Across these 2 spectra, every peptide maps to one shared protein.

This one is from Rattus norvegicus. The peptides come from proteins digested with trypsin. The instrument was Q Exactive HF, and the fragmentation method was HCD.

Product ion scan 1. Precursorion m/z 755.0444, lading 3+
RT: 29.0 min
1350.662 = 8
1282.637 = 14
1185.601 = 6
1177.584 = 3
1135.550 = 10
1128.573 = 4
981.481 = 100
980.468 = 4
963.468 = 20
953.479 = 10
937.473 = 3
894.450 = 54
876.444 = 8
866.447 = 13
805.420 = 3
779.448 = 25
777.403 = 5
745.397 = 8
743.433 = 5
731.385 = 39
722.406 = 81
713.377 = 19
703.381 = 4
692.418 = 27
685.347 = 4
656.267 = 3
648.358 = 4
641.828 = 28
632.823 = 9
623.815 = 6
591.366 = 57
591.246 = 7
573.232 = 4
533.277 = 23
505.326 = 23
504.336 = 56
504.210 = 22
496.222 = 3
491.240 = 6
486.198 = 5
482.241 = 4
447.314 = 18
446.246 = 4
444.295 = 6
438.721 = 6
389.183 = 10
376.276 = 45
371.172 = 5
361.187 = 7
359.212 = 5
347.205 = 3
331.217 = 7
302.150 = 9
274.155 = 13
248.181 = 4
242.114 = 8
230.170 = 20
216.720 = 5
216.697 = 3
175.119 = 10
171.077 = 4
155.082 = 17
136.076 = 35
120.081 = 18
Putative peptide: (+229.16)-ESSPTYSPGFSDSTSGAK(+229.16) (near certain)
Ion assignments:
ion	m/z
F immonium	120.081
Y immonium	136.076
PG internal	155.082
tag ion	230.170
SPG internal	242.114
PGF internal	302.150
a1	331.217
b1	359.212
y1	376.276
SPGF internal	389.183
b2	446.246
y2	447.314
PGFSD internal	504.210
y3	504.336
b3	533.277
PGFSDS internal	591.246
y4	591.366
y11-H2O^2+	632.823
y11^2+	641.828
y12^2+	685.347
y5	692.418
a5	703.381
b5-H2O	713.377
b5	731.385
y6	779.448
a6	866.447
b6-H2O	876.444
b6	894.450
a7	953.479
b7-H2O	963.468
b7	981.481
y9	1128.573
b9	1135.550
y10	1185.601
b10	1282.637

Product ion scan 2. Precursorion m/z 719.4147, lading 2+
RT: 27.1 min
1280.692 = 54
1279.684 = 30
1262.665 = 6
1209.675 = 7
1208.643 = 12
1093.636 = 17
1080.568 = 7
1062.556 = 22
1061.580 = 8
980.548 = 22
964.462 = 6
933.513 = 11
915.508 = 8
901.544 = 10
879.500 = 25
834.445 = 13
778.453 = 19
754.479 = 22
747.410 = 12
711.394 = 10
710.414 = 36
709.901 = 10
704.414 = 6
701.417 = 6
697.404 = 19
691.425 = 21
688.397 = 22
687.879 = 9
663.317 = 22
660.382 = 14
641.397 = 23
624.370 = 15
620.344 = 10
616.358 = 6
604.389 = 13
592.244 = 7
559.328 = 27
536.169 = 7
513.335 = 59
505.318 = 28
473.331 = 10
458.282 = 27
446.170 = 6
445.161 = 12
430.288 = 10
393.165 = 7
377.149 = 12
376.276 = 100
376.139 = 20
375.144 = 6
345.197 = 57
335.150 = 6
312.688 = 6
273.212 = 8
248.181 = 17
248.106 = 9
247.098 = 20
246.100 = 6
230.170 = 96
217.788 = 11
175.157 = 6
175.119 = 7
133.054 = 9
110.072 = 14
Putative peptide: (+229.16)-DLTTSSVEK(+229.16) (near certain)
Ion assignments:
ion	m/z
tag ion	230.170
b1	345.197
y1	376.276
a2	430.288
b2	458.282
y2	505.318
b3	559.328
y3	604.389
b4	660.382
y4	691.425
precursor-H2O^2+	710.414
b5	747.410
y5	778.453
b6	834.445
y6	879.500
b7-H2O	915.508
b7	933.513
y7	980.548
b8	1062.556
y8	1093.636

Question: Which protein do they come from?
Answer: Microtubule-associated protein 1B (Map1b, P15205).